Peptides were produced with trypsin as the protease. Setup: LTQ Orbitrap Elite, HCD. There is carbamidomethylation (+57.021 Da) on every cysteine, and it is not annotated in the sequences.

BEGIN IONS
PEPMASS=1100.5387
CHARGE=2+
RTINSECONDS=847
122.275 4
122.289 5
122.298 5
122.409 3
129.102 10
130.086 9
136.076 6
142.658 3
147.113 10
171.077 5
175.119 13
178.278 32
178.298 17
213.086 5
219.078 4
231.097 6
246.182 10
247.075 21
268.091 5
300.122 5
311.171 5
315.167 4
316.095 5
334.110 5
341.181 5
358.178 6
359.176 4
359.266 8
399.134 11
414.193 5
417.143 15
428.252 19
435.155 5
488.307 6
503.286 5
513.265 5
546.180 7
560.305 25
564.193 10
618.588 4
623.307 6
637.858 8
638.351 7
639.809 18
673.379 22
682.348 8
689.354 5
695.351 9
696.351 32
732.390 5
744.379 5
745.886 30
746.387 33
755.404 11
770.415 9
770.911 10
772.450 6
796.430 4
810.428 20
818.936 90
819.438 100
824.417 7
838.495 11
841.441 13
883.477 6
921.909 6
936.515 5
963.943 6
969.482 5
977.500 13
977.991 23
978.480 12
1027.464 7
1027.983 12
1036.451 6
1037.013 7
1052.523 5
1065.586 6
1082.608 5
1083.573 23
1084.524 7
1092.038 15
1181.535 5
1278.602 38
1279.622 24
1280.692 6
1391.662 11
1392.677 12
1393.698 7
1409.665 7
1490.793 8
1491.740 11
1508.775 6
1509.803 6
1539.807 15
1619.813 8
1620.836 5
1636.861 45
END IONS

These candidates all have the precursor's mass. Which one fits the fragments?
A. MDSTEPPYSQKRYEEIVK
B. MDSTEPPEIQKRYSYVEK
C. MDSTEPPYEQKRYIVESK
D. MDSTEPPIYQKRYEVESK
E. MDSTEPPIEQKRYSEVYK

The answer is A. Count of matched b and y ions: 15 for A, 11 for B, 11 for C, 11 for D and 11 for E.

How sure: 99%
Peaks accounted for:
147.11  y1
246.18  y2
359.27  y3
488.31  y4
936.52  y7
1539.81  y12
770.42  y12++
1636.86  y13
818.94  y13++
977.50  y16++
247.08  b2
334.11  b3
435.16  b4
564.19  b5
1027.46  b17++
129.10  y1-H2O
130.09  y1-NH3
810.43  y13-NH3++
316.10  b3-H2O
417.14  b4-H2O
546.18  b5-H2O
219.08  a2
358.18  internal PPY
136.08  immonium Y
770.91  y12++ isotope
819.44  y13++ isotope